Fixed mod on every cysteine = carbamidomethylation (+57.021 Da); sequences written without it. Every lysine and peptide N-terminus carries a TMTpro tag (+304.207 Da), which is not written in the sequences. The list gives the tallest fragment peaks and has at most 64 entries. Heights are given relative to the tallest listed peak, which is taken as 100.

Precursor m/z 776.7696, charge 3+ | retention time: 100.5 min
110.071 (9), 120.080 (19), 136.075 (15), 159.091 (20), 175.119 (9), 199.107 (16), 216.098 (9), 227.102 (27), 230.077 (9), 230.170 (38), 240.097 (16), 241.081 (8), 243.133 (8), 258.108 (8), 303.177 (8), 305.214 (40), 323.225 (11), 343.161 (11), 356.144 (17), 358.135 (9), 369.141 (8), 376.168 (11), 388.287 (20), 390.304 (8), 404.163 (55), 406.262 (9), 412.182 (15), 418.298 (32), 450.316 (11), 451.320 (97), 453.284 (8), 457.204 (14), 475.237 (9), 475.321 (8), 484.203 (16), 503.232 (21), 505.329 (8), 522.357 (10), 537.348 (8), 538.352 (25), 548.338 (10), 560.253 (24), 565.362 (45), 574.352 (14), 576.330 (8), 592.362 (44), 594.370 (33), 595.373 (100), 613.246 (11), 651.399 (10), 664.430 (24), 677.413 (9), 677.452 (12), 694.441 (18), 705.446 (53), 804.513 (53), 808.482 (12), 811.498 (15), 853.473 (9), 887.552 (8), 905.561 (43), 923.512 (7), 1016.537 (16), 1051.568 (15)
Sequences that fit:
  LSSIVTPEEQEFVNK, 99%
Mods: only the fixed ones
Precursor error: -0.0 ppm
From protein: Aggrecan core protein (Acan, Q61282)
Location: 1957-1971
Species: Mus musculus
Neutral mass: 2327.287 Da
Identified fragments:
120.080,imm(F)
305.214,cleaved tag
356.144,int. PEE
390.304,a_1
418.298,b_1
451.320,y_1
484.203,int. PEEQ
505.329,b_2
548.338,y_2-NH3
565.362,y_2
574.352,b_3-H2O
592.362,b_3
613.246,int. PEEQE
664.430,y_3
677.452,a_4
705.446,b_4
804.513,b_5
811.498,y_4
887.552,b_6-H2O
905.561,b_6
923.512,y_5-NH3
1051.568,y_6-NH3

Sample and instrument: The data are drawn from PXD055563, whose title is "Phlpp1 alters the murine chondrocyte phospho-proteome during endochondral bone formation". The analysed material came from Mus musculus. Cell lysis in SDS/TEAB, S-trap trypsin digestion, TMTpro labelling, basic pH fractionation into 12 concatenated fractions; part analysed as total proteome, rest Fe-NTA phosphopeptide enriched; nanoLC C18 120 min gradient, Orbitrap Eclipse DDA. Conditions of this sample: material: chondrocytes; extract: total protein (unenriched); fraction: 04. The peptides come from proteins digested with trypsin.